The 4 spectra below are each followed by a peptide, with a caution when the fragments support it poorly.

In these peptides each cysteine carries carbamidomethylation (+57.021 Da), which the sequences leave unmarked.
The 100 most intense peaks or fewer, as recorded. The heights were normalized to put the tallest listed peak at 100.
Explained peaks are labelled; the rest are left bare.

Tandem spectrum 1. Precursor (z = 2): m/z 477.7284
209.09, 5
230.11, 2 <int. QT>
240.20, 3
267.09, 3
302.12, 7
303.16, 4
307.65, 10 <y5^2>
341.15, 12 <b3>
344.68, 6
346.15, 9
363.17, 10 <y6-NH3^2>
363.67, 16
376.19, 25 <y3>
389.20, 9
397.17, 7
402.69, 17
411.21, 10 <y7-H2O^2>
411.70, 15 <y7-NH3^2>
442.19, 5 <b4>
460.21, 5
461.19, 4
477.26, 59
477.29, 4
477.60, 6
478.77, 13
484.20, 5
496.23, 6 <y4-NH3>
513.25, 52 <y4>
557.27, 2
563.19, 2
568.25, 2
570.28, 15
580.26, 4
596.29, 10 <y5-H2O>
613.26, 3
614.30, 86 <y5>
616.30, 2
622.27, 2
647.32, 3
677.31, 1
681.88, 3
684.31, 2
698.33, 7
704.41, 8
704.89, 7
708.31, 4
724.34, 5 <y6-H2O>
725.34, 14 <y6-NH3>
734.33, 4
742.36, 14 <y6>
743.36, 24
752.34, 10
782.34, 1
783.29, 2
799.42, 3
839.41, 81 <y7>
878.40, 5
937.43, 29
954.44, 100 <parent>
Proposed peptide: DPQTHSNR
Estimated confidence: 0.90

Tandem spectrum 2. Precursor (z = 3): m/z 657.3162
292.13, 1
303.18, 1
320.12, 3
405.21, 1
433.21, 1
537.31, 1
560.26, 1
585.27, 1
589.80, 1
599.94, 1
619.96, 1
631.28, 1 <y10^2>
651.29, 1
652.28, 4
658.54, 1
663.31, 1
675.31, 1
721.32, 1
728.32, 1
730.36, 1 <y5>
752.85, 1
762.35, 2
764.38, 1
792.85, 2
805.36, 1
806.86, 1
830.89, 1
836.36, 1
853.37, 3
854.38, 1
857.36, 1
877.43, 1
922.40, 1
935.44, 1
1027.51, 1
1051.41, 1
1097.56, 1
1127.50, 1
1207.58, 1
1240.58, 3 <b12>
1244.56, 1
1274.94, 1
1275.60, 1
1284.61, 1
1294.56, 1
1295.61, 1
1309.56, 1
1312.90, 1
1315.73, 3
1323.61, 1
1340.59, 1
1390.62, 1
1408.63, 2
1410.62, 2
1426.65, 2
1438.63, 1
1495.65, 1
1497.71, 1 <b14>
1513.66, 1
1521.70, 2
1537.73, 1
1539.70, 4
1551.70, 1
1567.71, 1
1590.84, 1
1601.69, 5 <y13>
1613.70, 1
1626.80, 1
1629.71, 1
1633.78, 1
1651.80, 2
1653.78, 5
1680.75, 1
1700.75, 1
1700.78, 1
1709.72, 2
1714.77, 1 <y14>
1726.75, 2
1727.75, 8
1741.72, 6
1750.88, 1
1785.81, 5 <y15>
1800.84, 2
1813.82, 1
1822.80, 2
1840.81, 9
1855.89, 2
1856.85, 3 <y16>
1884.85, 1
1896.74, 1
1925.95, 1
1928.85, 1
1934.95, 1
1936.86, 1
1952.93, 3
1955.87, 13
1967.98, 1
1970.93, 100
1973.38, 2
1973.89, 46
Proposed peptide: LAALPENPPAIDWAYYK and a calcium ion in place of two protons (+37.947 Da), position not fixed by the fragments
Estimated confidence: 0.40

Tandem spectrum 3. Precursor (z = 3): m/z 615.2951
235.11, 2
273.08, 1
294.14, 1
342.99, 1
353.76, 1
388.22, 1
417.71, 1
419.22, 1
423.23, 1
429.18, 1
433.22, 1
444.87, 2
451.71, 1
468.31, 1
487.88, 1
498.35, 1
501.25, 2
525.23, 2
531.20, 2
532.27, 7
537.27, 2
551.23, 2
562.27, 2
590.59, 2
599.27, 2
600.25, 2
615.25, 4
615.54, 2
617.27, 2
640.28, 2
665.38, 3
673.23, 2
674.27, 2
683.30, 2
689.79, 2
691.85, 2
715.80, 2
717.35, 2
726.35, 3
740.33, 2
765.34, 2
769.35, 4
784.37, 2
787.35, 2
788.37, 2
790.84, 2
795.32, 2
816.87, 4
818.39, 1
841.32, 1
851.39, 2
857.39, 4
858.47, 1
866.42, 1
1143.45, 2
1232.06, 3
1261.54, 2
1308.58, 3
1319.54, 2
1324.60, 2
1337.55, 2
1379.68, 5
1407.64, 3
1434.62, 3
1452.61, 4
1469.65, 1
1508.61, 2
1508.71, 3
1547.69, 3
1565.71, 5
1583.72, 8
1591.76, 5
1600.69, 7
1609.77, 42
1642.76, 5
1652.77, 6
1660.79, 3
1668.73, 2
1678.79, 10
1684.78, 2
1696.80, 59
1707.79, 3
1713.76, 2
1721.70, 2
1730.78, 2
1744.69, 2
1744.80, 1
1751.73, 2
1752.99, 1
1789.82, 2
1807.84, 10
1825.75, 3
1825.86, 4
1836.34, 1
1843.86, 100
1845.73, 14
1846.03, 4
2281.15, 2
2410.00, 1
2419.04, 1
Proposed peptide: no reliable match

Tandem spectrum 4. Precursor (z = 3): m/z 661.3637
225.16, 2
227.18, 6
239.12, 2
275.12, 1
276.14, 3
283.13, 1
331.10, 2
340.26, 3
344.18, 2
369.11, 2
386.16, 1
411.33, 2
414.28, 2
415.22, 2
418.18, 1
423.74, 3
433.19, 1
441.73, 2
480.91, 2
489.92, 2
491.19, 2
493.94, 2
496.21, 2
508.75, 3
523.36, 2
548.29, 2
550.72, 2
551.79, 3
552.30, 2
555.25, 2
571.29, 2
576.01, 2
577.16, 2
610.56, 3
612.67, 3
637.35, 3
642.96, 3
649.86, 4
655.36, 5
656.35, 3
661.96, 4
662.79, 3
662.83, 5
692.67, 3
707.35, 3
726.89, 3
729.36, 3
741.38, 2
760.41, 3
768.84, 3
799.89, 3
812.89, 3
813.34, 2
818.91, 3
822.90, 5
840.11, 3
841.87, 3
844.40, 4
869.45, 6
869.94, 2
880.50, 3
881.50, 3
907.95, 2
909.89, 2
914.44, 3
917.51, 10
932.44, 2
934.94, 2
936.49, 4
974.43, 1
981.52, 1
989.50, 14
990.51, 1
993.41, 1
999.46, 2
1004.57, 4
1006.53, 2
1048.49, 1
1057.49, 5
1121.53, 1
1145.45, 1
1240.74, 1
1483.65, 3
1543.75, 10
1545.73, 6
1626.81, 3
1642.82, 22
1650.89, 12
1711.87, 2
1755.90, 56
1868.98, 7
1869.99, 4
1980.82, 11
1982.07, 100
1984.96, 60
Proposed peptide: no confident match

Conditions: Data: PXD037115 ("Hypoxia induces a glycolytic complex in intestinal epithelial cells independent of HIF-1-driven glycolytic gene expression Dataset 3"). Sample organism: Homo sapiens. Enzyme used for proteolysis: trypsin. Instrument for these spectra: Q Exactive. Fragment m/z values are singly charged equivalents where a charge could be assigned, and as recorded otherwise.